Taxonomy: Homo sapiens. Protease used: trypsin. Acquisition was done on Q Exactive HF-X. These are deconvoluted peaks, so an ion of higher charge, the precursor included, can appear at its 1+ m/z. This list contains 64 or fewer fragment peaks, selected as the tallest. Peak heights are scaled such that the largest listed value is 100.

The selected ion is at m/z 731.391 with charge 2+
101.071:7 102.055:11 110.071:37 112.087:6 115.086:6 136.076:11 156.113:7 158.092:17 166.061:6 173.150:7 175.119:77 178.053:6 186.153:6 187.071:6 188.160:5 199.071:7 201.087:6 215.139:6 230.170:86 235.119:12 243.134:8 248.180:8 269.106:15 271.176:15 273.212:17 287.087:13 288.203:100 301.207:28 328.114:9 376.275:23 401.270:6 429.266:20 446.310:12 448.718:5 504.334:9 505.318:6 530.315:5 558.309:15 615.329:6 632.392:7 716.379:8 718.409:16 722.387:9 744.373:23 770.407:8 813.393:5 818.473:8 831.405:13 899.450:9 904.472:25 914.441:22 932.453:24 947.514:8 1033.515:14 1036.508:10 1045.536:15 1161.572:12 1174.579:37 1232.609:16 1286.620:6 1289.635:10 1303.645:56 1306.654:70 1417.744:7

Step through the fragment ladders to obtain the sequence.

The precursor ion (m/z 731.391, charge 2+) has a neutral mass of 1460.767 Da.

y fragments, read from the C-terminus, starting with one water and one proton (19.018):
y1 175.119: +156.101 = R
y2 288.203: +113.084 = L/I
y? 718.409: +430.206 = an open gap
y? 904.472: +186.063 = a gap (could be W, or A + D, or E + G, in either order)
y? 1033.515: +129.043 = E
y? 1161.572: +128.057 = Q
Gap from the last y ion to MH+: 300.20 = A with the terminal +229.16

b ions, from the N-terminus, starting at a proton (1.007):
b1 301.207: +300.200 = A with the terminal +229.16
b2 429.266: +128.059 = Q
b3 558.309: +129.043 = E
b4 615.329: +57.020 = G
b5 744.373: +129.044 = E
b6 831.405: +87.032 = S
b7 932.453: +101.048 = T
b8 1045.536: +113.083 = L/I
b9 1174.579: +129.043 = E
Remainder from the last b ion to MH+ minus water: 269.19 = a gap (could be L/I + R, in either order)

The peptide comes out as (tmt)-AQEGESTLEIR, calculated mass 1460.767 Da. The steps do not tell L from I, so the letters chosen there are not shown by the ladders.

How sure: confident
Annotation:
175.119: y1
288.203: y2
718.409: y6
904.472: y8
1033.515: y9
1161.572: y10
301.207: b1
429.266: b2
558.309: b3
615.329: b4
744.373: b5
831.405: b6
932.453: b7
1045.536: b8
1174.579: b9
158.092: y1-NH3
271.176: y2-NH3
813.393: b6-H2O
914.441: b7-H2O
273.212: a1
401.270: a2
530.315: a3
716.379: a5
722.387: precursor-H2O(2+)
187.071: EG internal
215.139: TL internal
243.134: LE internal
101.071: Imm-Q
102.055: Imm-E
112.087: Imm-R-NH3
230.170: whole tag